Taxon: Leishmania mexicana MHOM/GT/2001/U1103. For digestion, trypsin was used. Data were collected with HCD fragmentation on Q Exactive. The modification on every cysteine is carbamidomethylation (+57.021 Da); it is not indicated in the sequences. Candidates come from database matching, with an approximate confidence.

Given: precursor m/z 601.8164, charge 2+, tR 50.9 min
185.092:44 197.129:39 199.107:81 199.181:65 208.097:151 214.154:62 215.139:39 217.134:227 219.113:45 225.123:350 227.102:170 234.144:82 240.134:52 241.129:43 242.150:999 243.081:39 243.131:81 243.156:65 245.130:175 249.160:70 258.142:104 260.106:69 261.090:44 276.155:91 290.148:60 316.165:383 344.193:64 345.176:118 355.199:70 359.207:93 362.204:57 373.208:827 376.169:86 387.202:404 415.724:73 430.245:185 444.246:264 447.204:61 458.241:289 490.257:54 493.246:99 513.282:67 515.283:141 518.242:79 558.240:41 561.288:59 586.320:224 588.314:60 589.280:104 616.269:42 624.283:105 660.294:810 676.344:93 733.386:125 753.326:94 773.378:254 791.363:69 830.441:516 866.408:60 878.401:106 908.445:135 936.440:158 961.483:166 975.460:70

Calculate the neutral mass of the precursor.
In daltons, 1201.618, from (m/z − 1.00728) × 2.

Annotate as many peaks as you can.
PE-28 internal = 199.107, a2 = 214.154, PF-28 internal = 217.134, FA internal = 219.113, b2-17 = 225.123, PE internal = 227.102, AAP internal = 240.134, b2 = 242.150, PF internal = 245.130, y5^2+ = 258.142, QM internal = 260.106, y2 = 276.155, FAA internal = 290.148, PFA internal = 316.165, y3-18 = 355.199, y3 = 373.208, MPF internal = 376.169, PFAA internal = 387.202, y8^2+ = 415.724, y4 = 444.246, MPFA internal = 447.204, PFAAA internal = 458.241, y5 = 515.283, y6 = 586.320, y7 = 733.386, y8 = 830.441, y9 = 961.483

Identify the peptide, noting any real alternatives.
LQMPFAAAPEK [99%]
Likely co-fragmented peptide: TREGTDLYLEMMQSK, charge 3, m/z 601.29; its peaks: y2 = 234.144, y3 = 362.204, y4 = 493.246, y5 = 624.283, b6 = 660.294, y6 = 753.326, b7 = 773.378, y7 = 866.408, b8 = 936.440